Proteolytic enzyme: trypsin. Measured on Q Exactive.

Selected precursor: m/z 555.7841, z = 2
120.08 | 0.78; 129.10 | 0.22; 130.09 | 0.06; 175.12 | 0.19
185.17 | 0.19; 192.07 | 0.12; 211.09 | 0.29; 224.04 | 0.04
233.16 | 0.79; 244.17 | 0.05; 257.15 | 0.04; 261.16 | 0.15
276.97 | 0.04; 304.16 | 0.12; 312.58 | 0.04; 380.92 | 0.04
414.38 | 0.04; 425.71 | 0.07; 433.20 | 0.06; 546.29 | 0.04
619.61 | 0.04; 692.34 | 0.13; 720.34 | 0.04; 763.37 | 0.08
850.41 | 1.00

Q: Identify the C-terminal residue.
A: Arginine [R].

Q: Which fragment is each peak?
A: 120.08: Imm-F, 175.12: y1, 233.16: a2, 261.16: b2, 304.16: y2, 425.71: y7 2+, 433.20: y3, 692.34: y5, 763.37: y6, 850.41: y7

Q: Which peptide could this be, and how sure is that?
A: FISAMKEER
P(correct): 0.99
Close rivals: none close

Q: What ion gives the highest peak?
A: The peak at m/z 850.41 is assigned to y7, which represents the last 7 residues (SAMKEER), charge 1+.

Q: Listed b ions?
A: b2.

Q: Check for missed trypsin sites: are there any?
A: 1; cleavage was missed after K6.

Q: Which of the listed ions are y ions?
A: y1, y2, y3, y5, y6 and y7.